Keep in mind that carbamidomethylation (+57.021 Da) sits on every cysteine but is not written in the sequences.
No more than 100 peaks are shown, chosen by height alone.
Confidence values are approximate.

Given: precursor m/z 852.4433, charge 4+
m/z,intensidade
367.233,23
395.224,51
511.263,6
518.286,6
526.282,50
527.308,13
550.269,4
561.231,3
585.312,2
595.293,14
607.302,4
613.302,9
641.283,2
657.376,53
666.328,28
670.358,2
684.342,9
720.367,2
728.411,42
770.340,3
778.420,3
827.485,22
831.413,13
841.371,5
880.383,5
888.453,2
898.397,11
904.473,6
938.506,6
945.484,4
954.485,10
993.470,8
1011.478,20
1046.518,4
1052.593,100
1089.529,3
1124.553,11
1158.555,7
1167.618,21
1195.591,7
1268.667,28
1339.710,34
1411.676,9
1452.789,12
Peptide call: [-17.0265]-QLAVMSAFLGPDQAATEQLLATDPQVAPWVQK
ID confidence: probable
Alternatives: none found
Monoisotopic mass: 3405.7279 Da
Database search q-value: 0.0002
Neutral mass: 3405.744 Da
Order not shown by the fragments: Q1-S6, L9-L19, P24-Q25, P28-K32
Interpreted peaks:
m/z 518.286: y9-NH3²⁺
m/z 585.312: a6
m/z 595.293: b6-H2O
m/z 613.302: b6
m/z 657.376: y5
m/z 666.328: b7-H2O
m/z 670.358: y12²⁺
m/z 684.342: b7
m/z 728.411: y6
m/z 827.485: y7
m/z 831.413: b8
m/z 938.506: y8-NH3
m/z 1052.593: y9
m/z 1167.618: y10
m/z 1195.591: b12-H2O
m/z 1268.667: y11
m/z 1339.710: y12
m/z 1452.789: y13

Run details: The sample derives from Arabidopsis thaliana. Experimental condition: strain: Col-0; time: 2.5 weeks growth; medium: soil, 16 hour photoperiod. enzyme=trypsin. The peptides were measured on Q Exactive.